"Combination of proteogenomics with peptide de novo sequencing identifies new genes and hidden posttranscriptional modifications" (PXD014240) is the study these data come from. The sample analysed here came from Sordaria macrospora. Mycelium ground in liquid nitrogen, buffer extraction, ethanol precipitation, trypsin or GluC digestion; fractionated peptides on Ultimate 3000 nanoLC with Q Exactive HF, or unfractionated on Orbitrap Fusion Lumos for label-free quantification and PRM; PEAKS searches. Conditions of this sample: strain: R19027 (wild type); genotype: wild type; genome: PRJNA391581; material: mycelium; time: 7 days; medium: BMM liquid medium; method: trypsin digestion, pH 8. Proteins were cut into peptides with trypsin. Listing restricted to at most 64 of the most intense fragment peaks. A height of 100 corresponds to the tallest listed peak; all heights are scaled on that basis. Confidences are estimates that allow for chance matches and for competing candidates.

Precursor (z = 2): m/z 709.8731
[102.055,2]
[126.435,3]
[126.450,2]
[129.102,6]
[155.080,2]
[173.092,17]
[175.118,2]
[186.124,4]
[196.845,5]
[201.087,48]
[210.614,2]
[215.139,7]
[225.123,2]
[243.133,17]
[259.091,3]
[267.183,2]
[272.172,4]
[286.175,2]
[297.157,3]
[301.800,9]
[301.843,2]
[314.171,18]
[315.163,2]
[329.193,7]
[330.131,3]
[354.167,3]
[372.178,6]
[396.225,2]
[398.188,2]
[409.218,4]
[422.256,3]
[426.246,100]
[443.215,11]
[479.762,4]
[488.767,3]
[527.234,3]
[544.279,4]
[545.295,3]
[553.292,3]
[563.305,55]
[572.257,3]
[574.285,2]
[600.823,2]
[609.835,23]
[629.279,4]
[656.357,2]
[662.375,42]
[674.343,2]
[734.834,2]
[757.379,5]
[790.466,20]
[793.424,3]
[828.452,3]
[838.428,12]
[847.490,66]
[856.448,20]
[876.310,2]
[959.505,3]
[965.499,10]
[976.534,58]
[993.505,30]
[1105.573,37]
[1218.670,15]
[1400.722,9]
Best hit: AELEEGKVHPGPR 0.99
Formula: C61H99N19O20 | Calculated monoisotopic mass: 1417.7314 Da | Cleavages seen: 11 of 12 | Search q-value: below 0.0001 | Source protein: Uncharacterized protein (SMACR_06385, A0A8S8ZIQ0) | Location: 388-400 | Measured neutral mass: 1417.732 Da
Identified fragments: 175.118 y1+; 272.172 y2+; 329.193 y3+; 426.246 y4+; 563.305 y5+; 662.375 y6+; 790.466 y7+; 847.490 y8+; 976.534 y9+; 488.767 y9++; 1105.573 y10+; 553.292 y10++; 1218.670 y11+; 609.835 y11++; 201.087 b2+; 314.171 b3+; 443.215 b4+; 572.257 b5+; 629.279 b6+; 757.379 b7+; 856.448 b8+; 993.505 b9+; 574.285 b11++; 409.218 y4-NH3+; 959.505 y9-NH3+; 479.762 y9-H2O++; 600.823 y11-H2O++; 838.428 b8-H2O+; 173.092 a2+; 286.175 a3+; 828.452 a8+; 155.080 int. PG; 186.124 int. GK; 215.139 int. EL-CO; 225.123 int. EL-H2O; 243.133 int. EL; 259.091 int. EE; 354.167 int. ELE-H2O; 372.178 int. ELE; 102.055 immonium E